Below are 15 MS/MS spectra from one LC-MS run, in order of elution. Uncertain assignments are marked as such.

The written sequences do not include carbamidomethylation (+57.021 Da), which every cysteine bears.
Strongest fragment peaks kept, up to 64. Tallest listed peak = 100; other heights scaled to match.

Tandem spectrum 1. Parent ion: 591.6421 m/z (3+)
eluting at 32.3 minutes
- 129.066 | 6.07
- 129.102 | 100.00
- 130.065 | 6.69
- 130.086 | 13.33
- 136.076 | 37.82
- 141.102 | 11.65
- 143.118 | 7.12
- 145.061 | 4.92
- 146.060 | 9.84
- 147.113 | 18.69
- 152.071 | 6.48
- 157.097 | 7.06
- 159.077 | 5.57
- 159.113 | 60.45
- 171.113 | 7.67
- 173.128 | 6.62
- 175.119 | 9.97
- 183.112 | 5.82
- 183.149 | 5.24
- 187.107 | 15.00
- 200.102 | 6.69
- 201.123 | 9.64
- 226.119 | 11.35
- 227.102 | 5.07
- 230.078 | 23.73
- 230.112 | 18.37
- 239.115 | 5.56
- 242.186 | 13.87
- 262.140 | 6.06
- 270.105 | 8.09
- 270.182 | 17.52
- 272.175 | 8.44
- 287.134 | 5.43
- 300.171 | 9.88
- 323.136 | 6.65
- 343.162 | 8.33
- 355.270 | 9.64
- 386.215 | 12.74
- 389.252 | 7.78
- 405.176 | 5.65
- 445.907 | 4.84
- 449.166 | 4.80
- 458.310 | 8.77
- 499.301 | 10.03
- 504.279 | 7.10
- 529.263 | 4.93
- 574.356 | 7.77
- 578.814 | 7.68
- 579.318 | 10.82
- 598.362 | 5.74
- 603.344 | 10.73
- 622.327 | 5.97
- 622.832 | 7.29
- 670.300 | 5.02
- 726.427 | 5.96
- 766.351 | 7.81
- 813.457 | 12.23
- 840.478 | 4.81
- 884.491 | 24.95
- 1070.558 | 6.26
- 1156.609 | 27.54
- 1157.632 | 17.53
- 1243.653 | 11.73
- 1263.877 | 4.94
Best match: SVDNLSPEDLQALKDK at M+1 90%
Chemical formula: C75H126N20O29 | Calculated mass: 1770.9000 Da
Peak identities:
147.113 y1
262.140 y2
574.356 y5
1156.609 y10
578.814 y10^2
1243.653 y11
622.327 y11^2
187.107 b2
529.263 b5
129.102 y1-H2O
130.086 y1-NH3
159.113 a2
343.162 int. DNL
579.318 y10^2 isotope
622.832 y11^2 isotope

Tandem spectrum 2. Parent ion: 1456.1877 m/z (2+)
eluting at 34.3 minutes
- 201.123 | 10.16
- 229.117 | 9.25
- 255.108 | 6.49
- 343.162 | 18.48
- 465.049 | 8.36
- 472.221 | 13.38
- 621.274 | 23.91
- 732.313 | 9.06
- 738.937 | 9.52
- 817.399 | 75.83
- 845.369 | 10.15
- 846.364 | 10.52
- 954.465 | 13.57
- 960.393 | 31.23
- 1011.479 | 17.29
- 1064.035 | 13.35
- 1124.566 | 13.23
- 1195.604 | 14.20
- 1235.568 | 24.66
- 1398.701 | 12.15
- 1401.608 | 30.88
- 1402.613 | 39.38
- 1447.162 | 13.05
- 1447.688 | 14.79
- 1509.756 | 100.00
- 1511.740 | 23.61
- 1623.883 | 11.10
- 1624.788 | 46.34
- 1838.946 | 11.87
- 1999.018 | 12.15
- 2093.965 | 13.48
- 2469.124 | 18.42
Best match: DLNVPMDKCNVN[Deamidated]GSGIALGHPVGCTGAR at M+1 90%
Chemical formula: C119H196N38O41S3 | Calculated mass: 2909.3582 Da
Peak identities:
621.274 y6
817.399 y8
954.465 y9
1011.479 y10
1124.566 y11
1195.604 y12
1509.756 y16
1624.788 y17
2469.124 y24
229.117 b2
343.162 b3
1401.608 b12
2093.965 b20
201.123 a2
1447.162 p-NH3^2
472.221 int. PMDK
1402.613 b12 isotope

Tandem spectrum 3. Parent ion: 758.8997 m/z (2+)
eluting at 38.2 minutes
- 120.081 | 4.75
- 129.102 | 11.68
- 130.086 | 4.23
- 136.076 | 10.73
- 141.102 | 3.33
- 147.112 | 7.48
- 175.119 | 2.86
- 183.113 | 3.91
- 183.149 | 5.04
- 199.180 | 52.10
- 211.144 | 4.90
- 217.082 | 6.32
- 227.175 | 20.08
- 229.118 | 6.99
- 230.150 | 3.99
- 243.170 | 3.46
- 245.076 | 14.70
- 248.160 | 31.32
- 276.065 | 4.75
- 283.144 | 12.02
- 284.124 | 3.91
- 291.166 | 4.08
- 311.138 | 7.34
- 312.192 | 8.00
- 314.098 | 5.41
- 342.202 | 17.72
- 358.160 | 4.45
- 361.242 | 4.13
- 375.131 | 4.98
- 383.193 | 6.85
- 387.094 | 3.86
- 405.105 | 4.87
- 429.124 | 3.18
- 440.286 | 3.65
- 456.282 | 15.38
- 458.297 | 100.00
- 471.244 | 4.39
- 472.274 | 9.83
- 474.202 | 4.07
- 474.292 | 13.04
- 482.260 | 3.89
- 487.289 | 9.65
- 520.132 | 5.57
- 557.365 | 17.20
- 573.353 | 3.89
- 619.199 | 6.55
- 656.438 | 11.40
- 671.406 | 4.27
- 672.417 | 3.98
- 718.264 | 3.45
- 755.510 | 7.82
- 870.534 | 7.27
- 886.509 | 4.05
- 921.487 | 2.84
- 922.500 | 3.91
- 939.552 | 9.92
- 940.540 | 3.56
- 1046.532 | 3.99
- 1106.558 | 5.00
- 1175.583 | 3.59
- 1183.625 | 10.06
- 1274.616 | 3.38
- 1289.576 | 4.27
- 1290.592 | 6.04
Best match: none found

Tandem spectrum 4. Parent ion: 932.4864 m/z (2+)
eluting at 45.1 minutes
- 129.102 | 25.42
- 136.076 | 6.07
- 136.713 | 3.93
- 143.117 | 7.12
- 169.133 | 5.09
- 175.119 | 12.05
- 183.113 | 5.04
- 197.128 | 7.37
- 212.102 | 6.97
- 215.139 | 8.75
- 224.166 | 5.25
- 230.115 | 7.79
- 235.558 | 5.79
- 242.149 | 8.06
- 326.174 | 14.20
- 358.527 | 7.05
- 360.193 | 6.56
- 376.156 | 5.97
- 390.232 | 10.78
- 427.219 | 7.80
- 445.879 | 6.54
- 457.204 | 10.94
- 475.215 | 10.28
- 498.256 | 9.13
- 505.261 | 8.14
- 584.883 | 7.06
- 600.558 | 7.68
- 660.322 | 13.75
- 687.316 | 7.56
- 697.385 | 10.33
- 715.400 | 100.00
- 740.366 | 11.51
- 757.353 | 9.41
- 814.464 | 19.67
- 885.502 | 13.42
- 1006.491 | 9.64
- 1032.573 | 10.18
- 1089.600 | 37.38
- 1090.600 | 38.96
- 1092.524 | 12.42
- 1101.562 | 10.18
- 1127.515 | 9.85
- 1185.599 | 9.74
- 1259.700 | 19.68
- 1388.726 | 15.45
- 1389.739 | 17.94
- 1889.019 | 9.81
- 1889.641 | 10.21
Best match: SSGSGVEGLGFAVPIDTAAK at M+1 90%
Chemical formula: C81H131N21O29 | Calculated mass: 1861.9422 Da
Peak identities:
390.232 y4
505.261 y5
715.400 y7
814.464 y8
885.502 y9
1032.573 y10
1089.600 y11
1259.700 y13
1388.726 y14
475.215 b6
129.102 y1-H2O
697.385 y7-H2O
457.204 b6-H2O
169.133 int. VP-CO
197.128 int. VP
427.219 int. PIDT
498.256 int. PIDTA
1090.600 y11 isotope
1389.739 y14 isotope

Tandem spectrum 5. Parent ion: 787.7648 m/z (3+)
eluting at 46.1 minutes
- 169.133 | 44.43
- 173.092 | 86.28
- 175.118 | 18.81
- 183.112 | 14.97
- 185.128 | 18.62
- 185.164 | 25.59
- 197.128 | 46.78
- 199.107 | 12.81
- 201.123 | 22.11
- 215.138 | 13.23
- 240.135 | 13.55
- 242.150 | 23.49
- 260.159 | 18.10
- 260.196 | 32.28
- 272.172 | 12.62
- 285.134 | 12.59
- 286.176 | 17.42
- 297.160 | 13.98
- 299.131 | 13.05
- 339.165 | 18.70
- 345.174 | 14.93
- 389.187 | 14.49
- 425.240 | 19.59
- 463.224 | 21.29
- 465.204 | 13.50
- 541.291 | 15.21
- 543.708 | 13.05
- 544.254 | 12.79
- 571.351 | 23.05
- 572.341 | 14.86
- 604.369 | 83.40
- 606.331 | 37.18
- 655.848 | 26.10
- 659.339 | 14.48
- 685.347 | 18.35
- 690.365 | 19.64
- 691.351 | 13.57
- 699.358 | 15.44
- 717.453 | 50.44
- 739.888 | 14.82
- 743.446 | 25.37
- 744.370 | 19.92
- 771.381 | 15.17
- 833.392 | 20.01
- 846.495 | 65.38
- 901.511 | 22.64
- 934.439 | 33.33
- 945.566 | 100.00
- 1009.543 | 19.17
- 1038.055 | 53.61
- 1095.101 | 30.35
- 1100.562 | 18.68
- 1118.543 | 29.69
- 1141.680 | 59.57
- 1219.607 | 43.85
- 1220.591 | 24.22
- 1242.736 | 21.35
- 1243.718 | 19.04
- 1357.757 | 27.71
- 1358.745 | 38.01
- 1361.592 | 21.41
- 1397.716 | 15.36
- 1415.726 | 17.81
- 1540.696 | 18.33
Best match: TAIGSMGGSLKN[Deamidated]TPVVELGSTVIK at M+1 90%
Chemical formula: C102H178N26O35S | Calculated mass: 2359.2669 Da
Peak identities:
260.196 y2
604.369 y6
717.453 y7
846.495 y8
945.566 y9
1141.680 y11
571.351 y11^2
1242.736 y12
1357.757 y13
1009.543 y20^2
1038.055 y21^2
173.092 b2
286.176 b3
1118.543 b12
1219.607 b13
1415.726 b15
1397.716 b15-H2O
699.358 b15-H2O^2
169.133 int. PV-CO
183.112 int. SL-H2O
185.128 int. AI
197.128 int. PV
199.107 int. TP
201.123 int. SL
242.150 int. AIG
389.187 int. IGSM
425.240 int. PVVE

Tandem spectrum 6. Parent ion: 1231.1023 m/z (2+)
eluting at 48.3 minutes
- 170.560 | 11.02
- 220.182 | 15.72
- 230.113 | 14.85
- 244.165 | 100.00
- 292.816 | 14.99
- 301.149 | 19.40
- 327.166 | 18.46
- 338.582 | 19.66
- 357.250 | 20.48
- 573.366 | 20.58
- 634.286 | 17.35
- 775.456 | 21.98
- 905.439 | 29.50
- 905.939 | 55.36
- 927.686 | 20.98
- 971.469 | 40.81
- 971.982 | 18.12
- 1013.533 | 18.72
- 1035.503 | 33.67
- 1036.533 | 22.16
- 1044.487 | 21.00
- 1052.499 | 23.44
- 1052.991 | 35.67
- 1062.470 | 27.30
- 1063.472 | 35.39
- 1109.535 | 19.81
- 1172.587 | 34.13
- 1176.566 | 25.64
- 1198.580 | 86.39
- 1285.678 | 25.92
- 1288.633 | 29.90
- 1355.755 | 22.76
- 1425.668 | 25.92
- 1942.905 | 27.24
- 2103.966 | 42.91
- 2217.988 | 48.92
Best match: TGAAFADYGAHIIHGAANAMYLPK at M+1 50%; or TGAAFADYGAHIIHGAAN[Deamidated]AMYLPK 15%
The 1 Da shift has two readings: isotope or deamidation.
Peak identities for the leading candidate:
244.165 y2
357.250 y3
1172.587 y11
1285.678 y12
971.469 y18^2
230.113 b3
301.149 b4
634.286 b7
1062.470 b11
1288.633 b13
1425.668 b14
905.439 b19^2
2103.966 b21
1052.499 b21^2
905.939 b19^2 isotope
1052.991 b21^2 isotope
1063.472 b11 isotope

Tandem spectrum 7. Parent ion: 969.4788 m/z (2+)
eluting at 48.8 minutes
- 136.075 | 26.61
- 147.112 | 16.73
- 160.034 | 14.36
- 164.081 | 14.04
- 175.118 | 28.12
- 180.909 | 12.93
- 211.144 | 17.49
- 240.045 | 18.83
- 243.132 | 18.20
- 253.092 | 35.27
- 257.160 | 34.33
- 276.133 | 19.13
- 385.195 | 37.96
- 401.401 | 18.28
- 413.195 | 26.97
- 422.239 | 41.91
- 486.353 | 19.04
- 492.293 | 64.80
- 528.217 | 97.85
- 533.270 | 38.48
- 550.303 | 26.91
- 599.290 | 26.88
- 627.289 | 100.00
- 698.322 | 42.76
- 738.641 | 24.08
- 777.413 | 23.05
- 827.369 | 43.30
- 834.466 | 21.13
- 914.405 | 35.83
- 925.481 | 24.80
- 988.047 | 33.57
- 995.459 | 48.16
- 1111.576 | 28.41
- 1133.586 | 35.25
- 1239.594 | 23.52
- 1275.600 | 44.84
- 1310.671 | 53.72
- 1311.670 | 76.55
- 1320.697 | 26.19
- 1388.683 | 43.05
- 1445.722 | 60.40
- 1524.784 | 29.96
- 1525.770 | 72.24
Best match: AGFHDVAESVFN[Deamidated]IQFQK 65%; or AGFHDVAESVFNIQ[Deamidated]FQK 5%
The fragments leave the site open.
Peak identities for the leading candidate:
147.112 y1
422.239 y3
550.303 y4
925.481 y7
1111.576 y9
1311.670 y11
1525.770 y13
276.133 b3
413.195 b4
528.217 b5
627.289 b6
698.322 b7
827.369 b8
914.405 b9
257.160 y2-H2O
533.270 y4-NH3
995.459 b10-H2O
385.195 a4
599.290 a6
253.092 int. HD

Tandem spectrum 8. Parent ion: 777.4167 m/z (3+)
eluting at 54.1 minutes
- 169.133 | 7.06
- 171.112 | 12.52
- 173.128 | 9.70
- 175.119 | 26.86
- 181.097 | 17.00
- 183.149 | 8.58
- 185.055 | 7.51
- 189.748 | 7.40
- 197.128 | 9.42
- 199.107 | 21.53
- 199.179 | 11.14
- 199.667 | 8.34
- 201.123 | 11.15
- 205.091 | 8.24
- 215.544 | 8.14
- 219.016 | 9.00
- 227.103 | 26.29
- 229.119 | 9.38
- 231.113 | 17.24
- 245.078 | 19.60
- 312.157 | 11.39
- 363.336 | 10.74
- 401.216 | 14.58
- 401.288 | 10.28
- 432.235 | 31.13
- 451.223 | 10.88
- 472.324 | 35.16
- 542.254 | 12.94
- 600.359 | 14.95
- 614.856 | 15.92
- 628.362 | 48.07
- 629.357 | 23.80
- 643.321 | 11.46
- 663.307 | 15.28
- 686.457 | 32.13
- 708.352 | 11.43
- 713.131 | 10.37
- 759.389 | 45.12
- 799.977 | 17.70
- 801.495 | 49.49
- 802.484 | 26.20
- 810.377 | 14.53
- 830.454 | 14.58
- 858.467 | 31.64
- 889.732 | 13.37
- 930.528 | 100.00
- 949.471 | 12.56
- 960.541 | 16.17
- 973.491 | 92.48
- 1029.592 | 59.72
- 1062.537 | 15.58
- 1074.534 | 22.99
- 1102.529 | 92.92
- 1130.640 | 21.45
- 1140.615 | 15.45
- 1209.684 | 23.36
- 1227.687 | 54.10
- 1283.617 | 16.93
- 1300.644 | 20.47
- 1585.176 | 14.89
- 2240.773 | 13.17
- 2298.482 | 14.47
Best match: RFQPVMVDEPTVEDTIAILR at M+1 99%
Chemical formula: C103H169N27O32S | Calculated mass: 2328.2148 Da
Peak identities:
175.119 y1
401.288 y3
472.324 y4
686.457 y6
801.495 y7
930.528 y8
1029.592 y9
1130.640 y10
1227.687 y11
432.235 b3
628.362 b5
759.389 b6
858.467 b7
973.491 b8
1102.529 b9
1300.644 b11
1209.684 y11-H2O
1283.617 b11-NH3
600.359 a5
1074.534 a9
169.133 int. PV-CO
171.112 int. PT-CO
173.128 int. TV-CO
181.097 int. PT-H2O
197.128 int. PV
199.107 int. PT
201.123 int. TV
227.103 int. EP
229.119 int. VE
245.078 int. DE

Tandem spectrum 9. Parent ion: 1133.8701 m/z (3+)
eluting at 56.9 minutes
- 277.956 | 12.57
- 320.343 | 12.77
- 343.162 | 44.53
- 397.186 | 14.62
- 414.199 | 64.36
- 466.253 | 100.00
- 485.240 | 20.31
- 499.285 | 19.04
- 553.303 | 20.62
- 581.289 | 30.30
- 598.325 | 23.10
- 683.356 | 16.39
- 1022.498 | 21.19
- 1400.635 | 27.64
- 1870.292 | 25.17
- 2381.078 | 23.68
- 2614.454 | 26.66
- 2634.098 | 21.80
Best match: ALNDLAPVQSGIMCTIHAYTGDQM[Oxidation]TLDGPHR at M+1 25%; or ALNDLAPVQSGIM[Oxidation]CTIHAYTGDQMTLDGPHR at M+1 25%
The fragments leave the site open.
Peak identities for the leading candidate:
466.253 y4
581.289 y5
414.199 b4
598.325 b6
1400.635 b26-H2O^2
343.162 int. LND

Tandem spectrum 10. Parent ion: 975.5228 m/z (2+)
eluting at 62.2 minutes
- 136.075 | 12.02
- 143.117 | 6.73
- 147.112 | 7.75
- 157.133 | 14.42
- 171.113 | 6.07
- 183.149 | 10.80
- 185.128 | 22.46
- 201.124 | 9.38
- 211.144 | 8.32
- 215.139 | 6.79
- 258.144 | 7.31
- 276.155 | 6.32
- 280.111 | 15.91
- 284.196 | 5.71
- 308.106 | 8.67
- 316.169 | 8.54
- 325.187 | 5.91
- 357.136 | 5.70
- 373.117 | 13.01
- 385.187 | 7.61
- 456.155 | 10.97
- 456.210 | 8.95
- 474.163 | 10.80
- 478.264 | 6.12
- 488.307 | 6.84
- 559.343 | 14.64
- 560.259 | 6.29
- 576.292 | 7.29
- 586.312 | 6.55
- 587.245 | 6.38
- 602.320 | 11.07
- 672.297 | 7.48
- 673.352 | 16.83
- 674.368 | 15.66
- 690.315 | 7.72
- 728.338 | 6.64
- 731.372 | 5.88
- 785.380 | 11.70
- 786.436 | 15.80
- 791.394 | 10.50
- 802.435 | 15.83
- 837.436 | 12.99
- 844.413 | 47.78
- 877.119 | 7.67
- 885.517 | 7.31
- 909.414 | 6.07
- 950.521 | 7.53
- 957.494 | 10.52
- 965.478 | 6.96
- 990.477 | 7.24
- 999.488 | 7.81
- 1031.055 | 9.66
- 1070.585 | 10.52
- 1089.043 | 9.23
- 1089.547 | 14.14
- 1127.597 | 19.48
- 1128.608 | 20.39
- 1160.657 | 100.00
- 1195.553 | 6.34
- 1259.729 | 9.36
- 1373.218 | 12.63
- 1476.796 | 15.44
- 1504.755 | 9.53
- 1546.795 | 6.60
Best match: AIMSADTVPILYDALVEK at M+1 99%
Chemical formula: C88H145N19O28S | Calculated mass: 1948.0227 Da
Peak identities:
147.112 y1
276.155 y2
488.307 y4
559.343 y5
674.368 y6
837.436 y7
950.521 y8
1160.657 y10
1259.729 y11
185.128 b2
316.169 b3
690.315 b7
258.144 y2-H2O
385.187 b4-H2O
672.297 b7-H2O
157.133 a2
284.196 int. ALV
602.320 int. PILYD
673.352 int. PILYDA
136.075 Imm-Y

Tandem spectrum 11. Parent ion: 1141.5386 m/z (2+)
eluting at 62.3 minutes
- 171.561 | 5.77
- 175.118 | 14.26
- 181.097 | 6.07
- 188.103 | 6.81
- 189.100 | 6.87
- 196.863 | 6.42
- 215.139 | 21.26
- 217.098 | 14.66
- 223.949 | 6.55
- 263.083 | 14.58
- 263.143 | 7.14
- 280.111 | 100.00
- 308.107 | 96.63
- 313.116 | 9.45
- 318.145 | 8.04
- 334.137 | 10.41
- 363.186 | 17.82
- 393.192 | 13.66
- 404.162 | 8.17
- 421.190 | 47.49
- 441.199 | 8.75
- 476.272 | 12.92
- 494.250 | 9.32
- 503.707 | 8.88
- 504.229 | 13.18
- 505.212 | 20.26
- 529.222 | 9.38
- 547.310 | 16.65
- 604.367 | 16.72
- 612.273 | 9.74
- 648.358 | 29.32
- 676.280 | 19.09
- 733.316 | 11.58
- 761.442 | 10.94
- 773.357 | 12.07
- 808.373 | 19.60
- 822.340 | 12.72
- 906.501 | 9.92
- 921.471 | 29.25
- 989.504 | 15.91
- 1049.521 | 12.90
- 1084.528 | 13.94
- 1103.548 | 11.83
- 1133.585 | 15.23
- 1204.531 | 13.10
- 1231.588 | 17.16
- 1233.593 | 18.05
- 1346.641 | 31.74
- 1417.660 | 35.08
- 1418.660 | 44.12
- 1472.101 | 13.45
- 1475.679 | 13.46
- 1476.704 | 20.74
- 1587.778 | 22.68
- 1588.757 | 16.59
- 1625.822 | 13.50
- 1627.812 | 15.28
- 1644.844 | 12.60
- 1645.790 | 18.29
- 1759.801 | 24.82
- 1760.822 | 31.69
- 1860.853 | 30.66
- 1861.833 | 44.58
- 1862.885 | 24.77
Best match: CFITN[Deamidated]GGIADFYCITALTDK at M+1 70%; or CFITNGGIADFYCITALTDK at M+2 20%
The 1 Da shift has two readings: isotope or deamidation.
Peak identities for the leading candidate:
363.186 y3
476.272 y4
547.310 y5
648.358 y6
761.442 y7
921.471 y8
1084.528 y9
1231.588 y10
1346.641 y11
1417.660 y12
1587.778 y14
1759.801 y16
1860.853 y17
308.107 b2
421.190 b3
504.229 b4-H2O
676.280 b6-H2O
280.111 a2
393.192 a3
215.139 int. IT
1418.660 y12 isotope

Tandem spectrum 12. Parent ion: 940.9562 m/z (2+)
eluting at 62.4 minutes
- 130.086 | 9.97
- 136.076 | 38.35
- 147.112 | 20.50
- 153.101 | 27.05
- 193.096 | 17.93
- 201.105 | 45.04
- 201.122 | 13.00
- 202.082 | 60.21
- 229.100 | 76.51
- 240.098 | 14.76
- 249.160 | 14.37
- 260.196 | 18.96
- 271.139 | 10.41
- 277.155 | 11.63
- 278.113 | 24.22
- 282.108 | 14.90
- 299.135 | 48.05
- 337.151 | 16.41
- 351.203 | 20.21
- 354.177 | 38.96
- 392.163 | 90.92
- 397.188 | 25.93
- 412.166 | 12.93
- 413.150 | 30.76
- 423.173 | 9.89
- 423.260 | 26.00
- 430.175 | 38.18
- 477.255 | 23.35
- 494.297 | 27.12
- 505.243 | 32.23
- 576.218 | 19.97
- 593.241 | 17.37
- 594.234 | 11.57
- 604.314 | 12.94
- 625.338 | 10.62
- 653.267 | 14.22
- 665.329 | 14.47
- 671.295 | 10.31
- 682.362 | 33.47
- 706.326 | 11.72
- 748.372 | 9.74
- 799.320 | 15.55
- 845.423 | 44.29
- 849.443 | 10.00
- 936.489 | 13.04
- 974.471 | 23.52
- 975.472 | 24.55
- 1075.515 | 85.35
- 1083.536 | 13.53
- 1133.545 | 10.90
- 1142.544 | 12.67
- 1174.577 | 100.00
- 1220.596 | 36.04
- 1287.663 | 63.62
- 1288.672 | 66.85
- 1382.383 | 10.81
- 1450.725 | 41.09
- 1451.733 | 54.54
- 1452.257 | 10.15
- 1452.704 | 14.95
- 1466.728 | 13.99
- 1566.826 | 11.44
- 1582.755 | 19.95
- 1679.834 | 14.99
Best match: SNPMYIVTEYGMAYLK at M+1 99%
Chemical formula: C86H130N18O25S2 | Calculated mass: 1878.8896 Da
Peak identities:
147.112 y1
260.196 y2
423.260 y3
494.297 y4
625.338 y5
682.362 y6
845.423 y7
974.471 y8
1075.515 y9
1174.577 y10
1287.663 y11
1450.725 y12
202.082 b2
299.135 b3
430.175 b4
593.241 b5
706.326 b6
130.086 y1-NH3
665.329 y6-NH3
282.108 b3-NH3
412.166 b4-H2O
413.150 b4-NH3
576.218 b5-NH3
271.139 a3
201.105 int. PM-CO
201.122 int. VT
229.100 int. PM
249.160 int. YI-CO
277.155 int. YI
392.163 int. PMY
423.173 int. YGMA
604.314 int. PMYIV
136.076 Imm-Y
975.472 y8 isotope
1288.672 y11 isotope
1451.733 y12 isotope

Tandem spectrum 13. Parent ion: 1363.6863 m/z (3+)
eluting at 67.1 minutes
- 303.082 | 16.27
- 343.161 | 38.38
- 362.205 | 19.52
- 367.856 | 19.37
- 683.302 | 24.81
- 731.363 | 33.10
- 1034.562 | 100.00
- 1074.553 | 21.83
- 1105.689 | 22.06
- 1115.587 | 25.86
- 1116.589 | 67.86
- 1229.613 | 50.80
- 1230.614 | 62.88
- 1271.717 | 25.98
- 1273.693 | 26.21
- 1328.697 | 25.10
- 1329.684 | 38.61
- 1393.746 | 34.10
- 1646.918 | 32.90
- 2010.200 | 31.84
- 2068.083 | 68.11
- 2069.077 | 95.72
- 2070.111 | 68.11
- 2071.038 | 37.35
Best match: LNDVSTGDTLCDAANPIVYPPIDFPKPVISMAIEATNK at M+2 50%; or LNDVSTGDTLCDAAN[Deamidated]PIVYPPIDFPKPVISMAIEATNK at M+1 10%
The 1 Da shift has two readings: isotope or deamidation.
Peak identities for the leading candidate:
362.205 y3
1273.693 y12
2068.083 y19
1034.562 y19^2
343.161 b3
2069.077 y19 isotope

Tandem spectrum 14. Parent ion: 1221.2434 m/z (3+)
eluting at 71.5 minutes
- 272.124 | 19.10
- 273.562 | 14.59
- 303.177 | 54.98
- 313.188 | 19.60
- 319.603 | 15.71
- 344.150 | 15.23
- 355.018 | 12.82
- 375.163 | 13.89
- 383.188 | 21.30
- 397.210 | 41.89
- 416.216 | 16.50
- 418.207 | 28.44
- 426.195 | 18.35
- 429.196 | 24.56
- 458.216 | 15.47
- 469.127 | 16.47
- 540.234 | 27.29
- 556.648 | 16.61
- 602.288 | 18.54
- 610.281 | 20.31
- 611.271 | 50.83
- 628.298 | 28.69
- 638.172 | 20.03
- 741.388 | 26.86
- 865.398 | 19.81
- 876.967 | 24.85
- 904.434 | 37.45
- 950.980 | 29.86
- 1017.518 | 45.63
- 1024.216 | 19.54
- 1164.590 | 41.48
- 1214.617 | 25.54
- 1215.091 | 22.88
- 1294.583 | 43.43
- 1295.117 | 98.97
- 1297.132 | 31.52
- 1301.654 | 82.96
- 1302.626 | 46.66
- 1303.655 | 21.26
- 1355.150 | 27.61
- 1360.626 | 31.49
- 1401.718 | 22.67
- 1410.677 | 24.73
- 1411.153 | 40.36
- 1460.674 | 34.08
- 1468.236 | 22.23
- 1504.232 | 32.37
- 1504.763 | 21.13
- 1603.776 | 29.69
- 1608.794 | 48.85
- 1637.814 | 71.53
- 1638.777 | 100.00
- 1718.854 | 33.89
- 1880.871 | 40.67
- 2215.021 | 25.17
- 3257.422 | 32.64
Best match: QAIEDAIVTMPN[Deamidated]YFADYDTTVHFITEEELQR at M+1 90%
Chemical formula: C163H242N38O56S | Calculated mass: 3659.6978 Da
Peak identities:
303.177 y2
904.434 y7
1017.518 y8
1164.590 y9
1301.654 y10
1880.871 y15
1295.117 y21^2
1360.626 y22^2
1411.153 y23^2
1460.674 y24^2
313.188 b3
628.298 b6
741.388 b7
540.234 b5-NH3
610.281 b6-H2O
611.271 b6-NH3
429.196 int. AIED

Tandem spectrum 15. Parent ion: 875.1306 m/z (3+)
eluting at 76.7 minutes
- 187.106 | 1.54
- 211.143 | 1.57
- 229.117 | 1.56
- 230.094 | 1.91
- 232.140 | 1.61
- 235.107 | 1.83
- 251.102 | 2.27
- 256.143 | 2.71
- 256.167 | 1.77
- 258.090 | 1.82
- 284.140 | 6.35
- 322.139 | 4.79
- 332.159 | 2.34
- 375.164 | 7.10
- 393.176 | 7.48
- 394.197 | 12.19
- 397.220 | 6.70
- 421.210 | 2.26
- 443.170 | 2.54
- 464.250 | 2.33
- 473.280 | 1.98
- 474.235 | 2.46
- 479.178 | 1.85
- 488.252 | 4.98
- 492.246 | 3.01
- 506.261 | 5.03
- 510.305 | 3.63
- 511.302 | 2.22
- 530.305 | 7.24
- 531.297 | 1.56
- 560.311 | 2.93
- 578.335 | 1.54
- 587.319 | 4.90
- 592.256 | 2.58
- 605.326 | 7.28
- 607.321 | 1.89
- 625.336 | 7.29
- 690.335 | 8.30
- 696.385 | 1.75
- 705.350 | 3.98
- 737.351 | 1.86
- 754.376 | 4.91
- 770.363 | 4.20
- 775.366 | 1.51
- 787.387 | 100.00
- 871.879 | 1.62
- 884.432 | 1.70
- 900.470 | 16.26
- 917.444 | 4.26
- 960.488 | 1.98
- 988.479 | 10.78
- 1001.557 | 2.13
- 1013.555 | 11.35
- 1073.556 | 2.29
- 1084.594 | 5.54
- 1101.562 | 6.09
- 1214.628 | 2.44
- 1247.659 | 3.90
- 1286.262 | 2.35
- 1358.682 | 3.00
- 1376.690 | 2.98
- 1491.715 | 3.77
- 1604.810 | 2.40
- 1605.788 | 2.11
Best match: RSMAMLPILPFTDQ[Deamidated]KLSYNIQR 15%; or RSMAMLPILPFTDQKLSYNIQR at M+1 10%; or RSMAMLPILPFTDQKLSYN[Deamidated]IQR 5%
The 1 Da shift has two readings: isotope or deamidation.
Peak identities for the leading candidate:
690.335 b6
787.387 b7
394.197 b7^2
900.470 b8
1013.555 b9
770.363 b7-NH3
211.143 int. LP
251.102 int. SY

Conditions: Species in the dataset: Anaerostipes caccae and Pseudoramibacter alactolyticus. Experimental condition: material: cells; time: mid-exponential phase. Proteolysis was carried out with trypsin. Mass spectrometer Q Exactive, fragmentation HCD.